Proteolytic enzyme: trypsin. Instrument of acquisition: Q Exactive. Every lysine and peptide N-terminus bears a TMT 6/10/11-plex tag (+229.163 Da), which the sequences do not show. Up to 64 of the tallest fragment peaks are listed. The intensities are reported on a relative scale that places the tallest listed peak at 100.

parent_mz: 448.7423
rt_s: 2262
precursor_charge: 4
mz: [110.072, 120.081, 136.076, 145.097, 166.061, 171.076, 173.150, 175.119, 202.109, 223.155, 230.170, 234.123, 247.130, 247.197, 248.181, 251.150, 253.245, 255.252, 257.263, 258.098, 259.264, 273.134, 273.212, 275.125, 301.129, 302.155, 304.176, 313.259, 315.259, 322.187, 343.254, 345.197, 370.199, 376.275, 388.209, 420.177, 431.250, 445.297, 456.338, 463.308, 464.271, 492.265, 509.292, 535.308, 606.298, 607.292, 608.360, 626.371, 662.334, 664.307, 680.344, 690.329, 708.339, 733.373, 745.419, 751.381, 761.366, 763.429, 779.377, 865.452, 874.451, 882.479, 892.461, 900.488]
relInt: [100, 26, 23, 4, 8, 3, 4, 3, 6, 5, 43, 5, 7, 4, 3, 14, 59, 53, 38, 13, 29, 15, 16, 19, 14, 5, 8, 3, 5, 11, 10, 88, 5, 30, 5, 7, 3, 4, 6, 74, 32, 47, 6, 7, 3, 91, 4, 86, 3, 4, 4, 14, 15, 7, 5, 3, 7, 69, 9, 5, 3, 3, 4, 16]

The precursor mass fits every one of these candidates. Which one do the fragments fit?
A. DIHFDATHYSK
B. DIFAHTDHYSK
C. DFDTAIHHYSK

Option C, DFDTAIHHYSK. Count the b and y ions that match: 5 for A, 5 for B and 11 for C.

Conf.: 99%
Matched peaks: H immonium 110.072, F immonium 120.081, Y immonium 136.076, y2-H2O²⁺ 223.155, cleaved tag 230.170, HH-CO internal 247.130, IH internal 251.150, HY-CO internal 273.134, HH internal 275.125, HY internal 301.129, AIH internal 322.187, b1 345.197, y1 376.275, IHH internal 388.209, y2-H2O 445.297, y2 463.308, a2 464.271, b2 492.265, b3 607.292, y3-H2O 608.360, y3 626.371, a4 680.344, b4-H2O 690.329, b4 708.339, y4-H2O 745.419, a5 751.381, b5-H2O 761.366, y4 763.429, b5 779.377, b6-H2O 874.451, y5-H2O 882.479, b6 892.461, y5 900.488